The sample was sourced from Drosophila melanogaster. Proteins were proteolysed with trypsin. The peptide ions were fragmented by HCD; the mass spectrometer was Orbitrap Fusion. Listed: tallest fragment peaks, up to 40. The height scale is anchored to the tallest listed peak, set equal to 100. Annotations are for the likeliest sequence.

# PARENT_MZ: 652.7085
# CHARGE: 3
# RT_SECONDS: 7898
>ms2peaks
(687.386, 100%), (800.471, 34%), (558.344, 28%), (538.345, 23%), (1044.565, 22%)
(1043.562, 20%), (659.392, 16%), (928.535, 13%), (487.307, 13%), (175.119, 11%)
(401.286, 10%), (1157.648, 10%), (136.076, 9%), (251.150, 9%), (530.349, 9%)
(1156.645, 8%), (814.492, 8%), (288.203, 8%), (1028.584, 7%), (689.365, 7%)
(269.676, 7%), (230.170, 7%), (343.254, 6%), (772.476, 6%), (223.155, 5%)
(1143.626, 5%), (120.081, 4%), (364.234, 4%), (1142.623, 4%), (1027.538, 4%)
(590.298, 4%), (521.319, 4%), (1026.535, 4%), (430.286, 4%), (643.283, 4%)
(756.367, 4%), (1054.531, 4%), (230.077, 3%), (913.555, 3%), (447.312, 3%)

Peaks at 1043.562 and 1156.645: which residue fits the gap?
For a gap of 113.083, the match is leucine or isoleucine (L/I), with residue mass 113.084.

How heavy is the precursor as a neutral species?
The m/z less the proton mass (1.00728), all multiplied by 3, is 1955.104 Da.

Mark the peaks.
175.119: y1, 288.203: y2, 401.286: y3, 538.345: y4, 269.676: y4++, 814.492: y6, 928.535: y7, 1043.562: y8, 1156.645: y9, 343.254: b1, 430.286: b2, 487.307: b3, 558.344: b4, 687.386: b5, 800.471: b6, 913.555: b7, 1028.584: b8, 1142.623: b9, 521.319: y4-NH3, 1026.535: y8-NH3, 530.349: a4, 659.392: a5, 772.476: a6, 223.155: internal-LH-CO, 230.077: internal-DN, 251.150: internal-LH, 364.234: internal-LHI, 136.076: immonium Y, 230.170: whole tag, 1027.538: y8-NH3 M+1, 1044.565: y8 M+1, 1143.626: b9 M+1, 1157.648: y9 M+1

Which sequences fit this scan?
(+229.16)-LSGAEIIDNYLHILR (99%)

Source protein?
RH51491p (CG9511, Q6NR65), residues 195 to 209 (not unique: other genes encoding it, 1).

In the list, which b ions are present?
b1, b2, b3, b4, b5, b6, b7, b8 and b9.